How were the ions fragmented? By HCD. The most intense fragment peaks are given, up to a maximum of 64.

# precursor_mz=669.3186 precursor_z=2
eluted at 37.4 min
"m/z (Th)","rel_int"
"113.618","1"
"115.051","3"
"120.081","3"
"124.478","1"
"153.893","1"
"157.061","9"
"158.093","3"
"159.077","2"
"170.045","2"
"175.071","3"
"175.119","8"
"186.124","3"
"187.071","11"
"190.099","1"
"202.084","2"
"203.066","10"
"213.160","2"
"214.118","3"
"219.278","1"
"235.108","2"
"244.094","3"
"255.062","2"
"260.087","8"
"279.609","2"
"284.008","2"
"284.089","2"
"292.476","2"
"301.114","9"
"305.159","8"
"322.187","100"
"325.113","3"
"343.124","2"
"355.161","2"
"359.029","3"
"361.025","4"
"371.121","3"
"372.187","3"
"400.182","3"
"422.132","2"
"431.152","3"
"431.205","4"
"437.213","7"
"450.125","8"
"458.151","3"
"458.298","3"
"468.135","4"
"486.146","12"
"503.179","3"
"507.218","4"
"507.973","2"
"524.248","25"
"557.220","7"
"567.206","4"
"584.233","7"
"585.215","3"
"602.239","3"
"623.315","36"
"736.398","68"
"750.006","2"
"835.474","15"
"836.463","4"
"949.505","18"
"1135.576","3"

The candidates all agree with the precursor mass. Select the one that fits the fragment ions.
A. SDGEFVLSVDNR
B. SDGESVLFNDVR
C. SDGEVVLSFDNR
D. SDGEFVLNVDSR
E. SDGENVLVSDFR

E, namely SDGENVLVSDFR. Counting the matched b and y ions gives 5 for A, 5 for B, 5 for C, 5 for D and 13 for E.

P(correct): 99%
What each peak is: 175.119 y1+; 322.187 y2+; 437.213 y3+; 524.248 y4+; 623.315 y5+; 736.398 y6+; 835.474 y7+; 949.505 y8+; 1135.576 y10+; 203.066 b2+; 260.087 b3+; 503.179 b5+; 602.239 b6+; 158.093 y1-NH3+; 305.159 y2-NH3+; 507.218 y4-NH3+; 371.121 b4-H2O+; 486.146 b5-NH3+; 584.233 b6-H2O+; 585.215 b6-NH3+; 175.071 a2+; 159.077 internal-GE-CO; 186.124 internal-NV-CO; 187.071 internal-GE; 213.160 internal-VL; 214.118 internal-NV; 244.094 internal-EN; 301.114 internal-GEN; 400.182 internal-GENV; 120.081 Imm-F